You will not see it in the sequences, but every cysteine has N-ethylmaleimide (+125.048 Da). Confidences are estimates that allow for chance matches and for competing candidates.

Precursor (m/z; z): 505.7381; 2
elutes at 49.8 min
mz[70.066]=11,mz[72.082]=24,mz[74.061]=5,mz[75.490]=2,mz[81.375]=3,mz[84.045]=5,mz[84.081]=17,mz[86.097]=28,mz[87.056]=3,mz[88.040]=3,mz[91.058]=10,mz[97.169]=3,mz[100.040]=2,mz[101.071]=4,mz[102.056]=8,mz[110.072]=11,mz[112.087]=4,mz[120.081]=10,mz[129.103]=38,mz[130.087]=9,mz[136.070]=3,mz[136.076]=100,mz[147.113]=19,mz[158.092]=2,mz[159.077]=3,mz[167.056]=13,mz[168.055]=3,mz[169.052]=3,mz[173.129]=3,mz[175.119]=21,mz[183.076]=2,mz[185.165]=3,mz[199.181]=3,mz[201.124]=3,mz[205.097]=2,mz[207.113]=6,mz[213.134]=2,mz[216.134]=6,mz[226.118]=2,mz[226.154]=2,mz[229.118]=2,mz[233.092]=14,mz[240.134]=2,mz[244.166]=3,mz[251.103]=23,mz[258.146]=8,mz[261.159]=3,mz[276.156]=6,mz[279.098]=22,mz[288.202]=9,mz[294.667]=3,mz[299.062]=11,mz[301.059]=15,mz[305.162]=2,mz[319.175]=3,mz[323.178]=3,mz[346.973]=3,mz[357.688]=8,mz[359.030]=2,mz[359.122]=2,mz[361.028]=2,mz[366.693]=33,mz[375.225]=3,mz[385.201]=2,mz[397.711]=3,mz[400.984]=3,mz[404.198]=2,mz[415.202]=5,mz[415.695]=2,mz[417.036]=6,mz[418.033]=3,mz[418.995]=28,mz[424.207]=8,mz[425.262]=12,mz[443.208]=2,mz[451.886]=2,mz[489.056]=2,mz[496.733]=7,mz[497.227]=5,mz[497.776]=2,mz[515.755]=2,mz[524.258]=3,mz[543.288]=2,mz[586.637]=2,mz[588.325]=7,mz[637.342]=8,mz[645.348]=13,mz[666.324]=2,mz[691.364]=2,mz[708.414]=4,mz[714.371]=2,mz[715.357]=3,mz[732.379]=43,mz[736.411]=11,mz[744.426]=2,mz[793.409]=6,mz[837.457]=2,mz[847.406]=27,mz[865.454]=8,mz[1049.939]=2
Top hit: YDSGYHLR, probability 0.99
Modified residues: none
Molecular formula: C45H63N13O14
Precursor mass error: -0.1 ppm
Matched intensity: 49%
Species: Drosophila melanogaster
Assignments: 136.076 imm. Y; 732.379 y6; 366.693 y6^2+; 86.097 imm. L/I; 847.406 y7; 251.103 a2; 279.098 b2; 175.119 y1; 645.348 y5; 425.262 y3; 110.072 imm. H; 288.202 y2; 357.688 y6-H2O^2+; 424.207 y7^2+; 496.733 precursor-H2O^2+; 588.325 y4; 497.227 precursor-NH3^2+; 415.202 y7-H2O^2+; 112.087 imm. R-NH3; 88.040 imm. D; 323.178 y5^2+; 294.667 y4^2+; 715.357 y6-NH3; 415.695 y7-NH3^2+; 714.371 y6-H2O; 158.092 y1-NH3

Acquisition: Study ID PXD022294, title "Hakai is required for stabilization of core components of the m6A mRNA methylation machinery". Organism of origin: Drosophila melanogaster. Proteolysis: trypsin. Fragmentation: HCD; instrument: Q Exactive Plus.